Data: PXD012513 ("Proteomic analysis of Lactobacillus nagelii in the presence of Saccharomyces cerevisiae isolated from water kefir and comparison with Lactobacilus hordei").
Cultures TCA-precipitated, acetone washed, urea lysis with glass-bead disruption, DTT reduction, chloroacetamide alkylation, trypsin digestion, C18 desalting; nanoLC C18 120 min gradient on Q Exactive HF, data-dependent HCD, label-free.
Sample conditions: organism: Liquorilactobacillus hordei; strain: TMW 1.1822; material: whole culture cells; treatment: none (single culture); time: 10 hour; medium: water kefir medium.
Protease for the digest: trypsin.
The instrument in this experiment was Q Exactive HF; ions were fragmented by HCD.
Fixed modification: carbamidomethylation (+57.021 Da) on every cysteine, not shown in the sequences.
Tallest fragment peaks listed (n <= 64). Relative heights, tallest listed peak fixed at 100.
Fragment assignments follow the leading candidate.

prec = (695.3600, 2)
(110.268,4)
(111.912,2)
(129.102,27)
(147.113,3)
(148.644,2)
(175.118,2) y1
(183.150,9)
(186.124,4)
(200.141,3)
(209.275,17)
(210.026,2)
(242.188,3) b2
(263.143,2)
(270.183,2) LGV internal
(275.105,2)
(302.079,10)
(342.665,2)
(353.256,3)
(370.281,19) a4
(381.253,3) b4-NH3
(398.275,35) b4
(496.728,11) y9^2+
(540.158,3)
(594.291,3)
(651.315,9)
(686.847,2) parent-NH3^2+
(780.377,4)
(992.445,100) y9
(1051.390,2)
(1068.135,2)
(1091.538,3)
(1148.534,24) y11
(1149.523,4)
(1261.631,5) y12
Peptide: KLGVPGEQEYGGR
Confidence: fairly confident
Also possible: none close
Modified residues: none; Elemental formula: C60H96N18O20; Error: +0.4 ppm; Explained intensity: 62%; Backbone bonds with an ion: 4 of 12; Taxon: Liquorilactobacillus hordei; Precursor neutral mass: 1388.705 Da